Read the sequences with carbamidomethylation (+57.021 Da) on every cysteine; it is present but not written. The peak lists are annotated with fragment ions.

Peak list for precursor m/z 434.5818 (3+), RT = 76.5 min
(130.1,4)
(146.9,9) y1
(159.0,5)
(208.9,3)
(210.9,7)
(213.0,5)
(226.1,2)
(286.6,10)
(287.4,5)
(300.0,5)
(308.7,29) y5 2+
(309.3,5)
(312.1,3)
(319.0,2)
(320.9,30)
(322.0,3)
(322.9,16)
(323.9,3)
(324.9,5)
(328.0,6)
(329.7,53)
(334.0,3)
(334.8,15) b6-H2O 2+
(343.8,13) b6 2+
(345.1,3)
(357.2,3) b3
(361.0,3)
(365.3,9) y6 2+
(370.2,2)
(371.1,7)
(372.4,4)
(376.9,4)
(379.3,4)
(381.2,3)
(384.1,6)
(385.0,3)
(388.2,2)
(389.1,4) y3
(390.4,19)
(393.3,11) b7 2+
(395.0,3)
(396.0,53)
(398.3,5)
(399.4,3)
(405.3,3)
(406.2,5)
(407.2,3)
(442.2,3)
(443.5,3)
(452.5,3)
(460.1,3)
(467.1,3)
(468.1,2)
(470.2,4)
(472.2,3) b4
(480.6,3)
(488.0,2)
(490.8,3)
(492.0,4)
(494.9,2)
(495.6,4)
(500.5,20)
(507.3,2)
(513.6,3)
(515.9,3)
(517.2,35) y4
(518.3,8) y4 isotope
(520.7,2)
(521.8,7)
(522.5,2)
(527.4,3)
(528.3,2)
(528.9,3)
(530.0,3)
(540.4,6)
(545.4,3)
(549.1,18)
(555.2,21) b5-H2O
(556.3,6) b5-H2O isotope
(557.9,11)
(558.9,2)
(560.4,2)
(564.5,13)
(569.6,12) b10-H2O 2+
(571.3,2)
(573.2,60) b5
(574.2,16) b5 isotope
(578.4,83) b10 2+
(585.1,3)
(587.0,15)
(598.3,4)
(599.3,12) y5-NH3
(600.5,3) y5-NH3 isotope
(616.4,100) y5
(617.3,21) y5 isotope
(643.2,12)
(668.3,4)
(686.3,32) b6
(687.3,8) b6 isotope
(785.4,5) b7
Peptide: DKIDTIVKEIQ 99%
Modifications: none
Molecular formula: C57H100N14O20
Calculated monoisotopic mass: 1300.7238 Da
Mass error: -0.2 ppm
Share of listed intensity explained: 51%
Source protein: Probable proteasome subunit alpha type-4 (pre6, Q10329)
Location: 223-233

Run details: The sample under study is from Schizosaccharomyces pombe OY26. Recorded for this sample: strain: oy26; material: whole cell lysate; extract: in-gel digest with AspN. The digestion used Asp-N. Fragmentation: CID; instrument: LTQ Orbitrap Elite. Fragment m/z values are accurate only to about 0.5.